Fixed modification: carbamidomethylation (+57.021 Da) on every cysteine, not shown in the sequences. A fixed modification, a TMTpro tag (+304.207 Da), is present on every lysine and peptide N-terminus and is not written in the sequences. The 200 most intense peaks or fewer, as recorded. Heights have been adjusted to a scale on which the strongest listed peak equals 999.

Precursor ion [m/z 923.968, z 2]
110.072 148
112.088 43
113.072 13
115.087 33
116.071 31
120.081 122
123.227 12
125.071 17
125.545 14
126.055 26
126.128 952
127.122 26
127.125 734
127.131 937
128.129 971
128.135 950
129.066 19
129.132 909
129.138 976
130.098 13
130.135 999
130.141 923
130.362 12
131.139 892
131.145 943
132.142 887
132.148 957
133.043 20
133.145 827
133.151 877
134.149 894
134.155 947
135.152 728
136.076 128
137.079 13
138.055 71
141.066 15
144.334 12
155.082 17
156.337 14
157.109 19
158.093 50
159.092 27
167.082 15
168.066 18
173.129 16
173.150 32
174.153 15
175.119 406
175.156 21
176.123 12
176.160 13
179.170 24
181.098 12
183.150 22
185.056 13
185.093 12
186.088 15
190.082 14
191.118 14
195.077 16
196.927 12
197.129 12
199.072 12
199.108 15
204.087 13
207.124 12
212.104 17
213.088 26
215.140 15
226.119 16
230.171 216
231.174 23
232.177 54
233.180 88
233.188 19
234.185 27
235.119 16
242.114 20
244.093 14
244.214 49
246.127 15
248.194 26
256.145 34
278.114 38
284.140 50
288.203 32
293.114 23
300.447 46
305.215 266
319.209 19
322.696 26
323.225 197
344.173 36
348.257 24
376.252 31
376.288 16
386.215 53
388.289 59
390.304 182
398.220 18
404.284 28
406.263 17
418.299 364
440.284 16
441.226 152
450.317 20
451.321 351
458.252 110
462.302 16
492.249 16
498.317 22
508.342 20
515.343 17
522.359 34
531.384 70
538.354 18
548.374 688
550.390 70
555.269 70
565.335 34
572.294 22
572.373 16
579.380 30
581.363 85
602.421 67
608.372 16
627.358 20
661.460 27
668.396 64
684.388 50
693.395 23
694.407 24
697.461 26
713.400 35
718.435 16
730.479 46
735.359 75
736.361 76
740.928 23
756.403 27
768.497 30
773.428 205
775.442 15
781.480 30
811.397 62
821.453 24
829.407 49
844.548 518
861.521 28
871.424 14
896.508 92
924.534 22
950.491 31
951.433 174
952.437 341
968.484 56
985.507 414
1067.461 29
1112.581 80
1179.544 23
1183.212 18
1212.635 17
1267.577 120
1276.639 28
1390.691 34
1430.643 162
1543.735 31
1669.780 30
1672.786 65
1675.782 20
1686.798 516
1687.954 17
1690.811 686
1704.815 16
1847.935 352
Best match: LYSIDSEYNPWR (0.99)
Chemical formula: C79[13C]7H124N18[15N]2O25
Intensity explained: 70%
Bonds covered: 9 of 11
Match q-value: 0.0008
Protein match: E3 ubiquitin-protein ligase UBR3 (UBR3, Q6ZT12)
Residues: 1497-1508
Taxon: Homo sapiens
Precursor neutral mass: 1845.921 Da
Residues whose order the peaks leave open: S6-E7, P10-W11
Peaks accounted for: y1 (175.119); y3 (458.252); y4 (572.294); y5 (735.359); y7 (951.433); y9 (1179.544); b1 (418.299); b2 (581.363); b3 (668.396); b4 (781.480); b5 (896.508); b7 (1112.581); y1-18 (157.109); y1-17 (158.093); y2-17 (344.173); y3-17 (441.226); y4-17 (555.269); a1 (390.304); imm. R-17 (112.088); imm. Y (136.076); imm. W (159.092); whole tag (305.215); tag reporter (126.128); tag reporter (127.122); tag reporter (127.125); tag reporter (127.131); tag reporter (128.129); tag reporter (128.135); tag reporter (129.132); tag reporter (129.138); tag reporter (130.135); tag reporter (130.141); tag reporter (131.139); tag reporter (131.145); tag reporter (132.142); tag reporter (132.148); tag reporter (133.145); tag reporter (133.151); tag reporter (134.149); tag reporter (134.155); tag reporter (135.152); imm. Y M+1 (137.079); y1 M+1 (176.123)

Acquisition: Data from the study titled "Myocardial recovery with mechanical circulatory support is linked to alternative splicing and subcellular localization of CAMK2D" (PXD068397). The analysed material came from Homo sapiens. Proteolysis: trypsin. Analysis was carried out on Q Exactive HF-X. Fragments with a clear isotope pattern were recalculated as singly charged ions.